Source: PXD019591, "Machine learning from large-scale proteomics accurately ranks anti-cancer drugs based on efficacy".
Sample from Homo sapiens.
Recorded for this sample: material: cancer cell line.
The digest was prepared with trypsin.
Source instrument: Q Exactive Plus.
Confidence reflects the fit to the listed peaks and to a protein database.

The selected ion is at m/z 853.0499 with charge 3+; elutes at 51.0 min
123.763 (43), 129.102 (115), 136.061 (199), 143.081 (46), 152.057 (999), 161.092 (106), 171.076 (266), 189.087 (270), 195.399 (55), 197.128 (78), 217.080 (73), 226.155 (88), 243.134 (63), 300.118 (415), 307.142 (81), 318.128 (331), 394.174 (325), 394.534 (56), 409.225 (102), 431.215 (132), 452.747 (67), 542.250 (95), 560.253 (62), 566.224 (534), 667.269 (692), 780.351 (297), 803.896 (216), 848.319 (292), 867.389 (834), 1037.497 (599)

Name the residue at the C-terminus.
Lysine, K.

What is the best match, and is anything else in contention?
1) TSEIEPKNS[+79.9663]PEDLGLSLTGDSC[+57.0215]K | 0.99

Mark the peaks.
y2 (307.142), y3 (394.174), y5 (566.224), y6 (667.269), y7 (780.351), y8 (867.389), y10 (1037.497), b2 (189.087), b3 (318.128), b4 (431.215), b5 (560.253), y1-H2O (129.102), b2-H2O (171.076), b3-H2O (300.118), b5-H2O (542.250), a2 (161.092), int(SE) (217.080), int(PK) (226.155), int(EI) (243.134)

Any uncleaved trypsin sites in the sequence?
1 missed, following K7.

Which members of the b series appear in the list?
b2, b3, b4 and b5.